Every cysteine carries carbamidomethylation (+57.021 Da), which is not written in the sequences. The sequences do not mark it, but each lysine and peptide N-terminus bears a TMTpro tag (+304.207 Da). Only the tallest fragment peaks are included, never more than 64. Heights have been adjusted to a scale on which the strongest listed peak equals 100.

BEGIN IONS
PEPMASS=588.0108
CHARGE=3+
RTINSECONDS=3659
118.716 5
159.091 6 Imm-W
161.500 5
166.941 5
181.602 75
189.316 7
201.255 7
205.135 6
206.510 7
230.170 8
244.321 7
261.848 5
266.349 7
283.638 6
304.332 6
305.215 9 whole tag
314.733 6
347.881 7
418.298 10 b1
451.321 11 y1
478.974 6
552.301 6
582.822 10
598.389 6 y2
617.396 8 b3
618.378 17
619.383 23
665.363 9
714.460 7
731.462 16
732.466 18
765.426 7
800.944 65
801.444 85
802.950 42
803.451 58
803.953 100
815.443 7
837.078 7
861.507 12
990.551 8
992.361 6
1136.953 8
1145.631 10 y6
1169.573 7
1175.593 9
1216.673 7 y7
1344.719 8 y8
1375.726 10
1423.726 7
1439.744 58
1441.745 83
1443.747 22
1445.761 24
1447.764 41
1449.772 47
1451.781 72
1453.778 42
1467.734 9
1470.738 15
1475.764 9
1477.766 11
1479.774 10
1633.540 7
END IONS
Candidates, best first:
  LQAPIWEFK, carrying a sodium ion in place of a proton (+21.982 Da) at an undetermined site (low, 40%)
Neutral mass: 1761.011 Da

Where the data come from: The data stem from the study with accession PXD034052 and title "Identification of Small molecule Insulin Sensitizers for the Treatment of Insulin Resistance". The specimen is from Mus musculus. Experimental condition: multiplex: pooled TMTpro-16plex channels of mixed experimental conditions. Cleavage enzyme: trypsin. Note that the data were acquired on Orbitrap Eclipse with HCD fragmentation.